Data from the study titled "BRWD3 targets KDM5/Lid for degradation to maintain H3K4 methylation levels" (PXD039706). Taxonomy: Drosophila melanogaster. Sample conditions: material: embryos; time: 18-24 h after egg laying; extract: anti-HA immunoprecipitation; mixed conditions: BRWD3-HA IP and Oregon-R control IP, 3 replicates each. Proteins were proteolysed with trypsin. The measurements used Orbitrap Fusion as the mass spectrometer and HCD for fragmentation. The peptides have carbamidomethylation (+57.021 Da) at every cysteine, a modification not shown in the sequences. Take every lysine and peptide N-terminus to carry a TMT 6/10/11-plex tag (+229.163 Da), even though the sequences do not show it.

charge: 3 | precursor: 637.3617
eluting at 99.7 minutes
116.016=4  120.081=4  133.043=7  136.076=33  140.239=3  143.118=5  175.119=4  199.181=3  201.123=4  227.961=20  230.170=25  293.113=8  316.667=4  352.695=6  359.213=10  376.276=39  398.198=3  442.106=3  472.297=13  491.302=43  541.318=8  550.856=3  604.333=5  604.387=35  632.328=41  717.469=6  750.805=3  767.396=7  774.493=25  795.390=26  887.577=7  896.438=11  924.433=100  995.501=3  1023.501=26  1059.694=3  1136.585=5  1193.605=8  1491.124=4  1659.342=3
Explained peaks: 376.276: y1 +K, 491.302: y2 +D, 604.387: y3 +L, 717.469: y4 +L, 774.493: y5 +G, 887.577: y6 +L, 359.213: b1 +E, 472.297: b2 +I, 632.328: b3 +C, 795.390: b4 +Y, 924.433: b5 +E, 1023.501: b6 +V, 1136.585: b7 +L, 1193.605: b8 +G, 604.333: a3, 767.396: a4, 896.438: a5, 995.501: a6, 293.113: internal-YE, 133.043: C(cam) immonium, 136.076: Y immonium, 230.170: cleaved tag
Best match: EICYEVLGLLDK
Certainty: 99%
Competing matches: none
Modified residues: only the fixed ones | Calculated mass: 1909.0636 Da | Explained intensity: 84% | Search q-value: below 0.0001 | Measured neutral mass: 1909.063 Da | Stretches of unproven order: none